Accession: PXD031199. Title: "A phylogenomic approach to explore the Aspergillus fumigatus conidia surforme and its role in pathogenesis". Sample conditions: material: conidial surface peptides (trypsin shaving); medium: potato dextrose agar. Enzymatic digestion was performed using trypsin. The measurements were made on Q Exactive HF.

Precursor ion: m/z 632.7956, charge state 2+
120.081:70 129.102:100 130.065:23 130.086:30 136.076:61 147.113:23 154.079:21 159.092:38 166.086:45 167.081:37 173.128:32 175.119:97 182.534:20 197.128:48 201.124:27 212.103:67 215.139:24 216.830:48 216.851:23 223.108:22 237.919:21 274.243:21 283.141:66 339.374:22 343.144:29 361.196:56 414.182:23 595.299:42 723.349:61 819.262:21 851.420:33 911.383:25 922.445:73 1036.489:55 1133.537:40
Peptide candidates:
1) MPNAQQAYWR, near certain
PTMs: none
Molecular formula: C56H81N17O15S
Monoisotopic mass: 1263.5819 Da
Precursor mass error: -4.1 ppm
Intensity explained: 51%
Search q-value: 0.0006
Measured neutral mass: 1263.577 Da
Stretches of unproven order: A7-Y8
Ions assigned: 175.119 [y1]; 361.196 [y2]; 595.299 [y4]; 723.349 [y5]; 851.420 [y6]; 922.445 [y7]; 1036.489 [y8]; 1133.537 [y9]; 343.144 [b3]; 414.182 [b4]; 212.103 [PN internal]; 283.141 [PNA internal]; 136.076 [immonium Y]; 159.092 [immonium W]